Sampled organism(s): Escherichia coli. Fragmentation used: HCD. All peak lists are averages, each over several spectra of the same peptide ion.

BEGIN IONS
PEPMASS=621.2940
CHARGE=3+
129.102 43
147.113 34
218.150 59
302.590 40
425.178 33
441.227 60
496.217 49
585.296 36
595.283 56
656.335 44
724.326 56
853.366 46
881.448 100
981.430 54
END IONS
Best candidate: ASEHAVEEQPQAHTEAK [confident]
PTMs: none
Formula: C77H120N24O30
Monoisotopic mass: 1860.8602 Da
Cleavages seen: 10 of 16
Order not shown by the fragments: A1-H4, P10-Q11, H13-E15
Identified fragments:
- 129.102: y1-H2O
- 147.113: y1
- 218.150: y2
- 425.178: b4
- 441.227: y8^2
- 496.217: b5
- 585.296: y5
- 595.283: b6
- 656.335: y6
- 724.326: b7
- 853.366: b8
- 881.448: y8
- 981.430: b9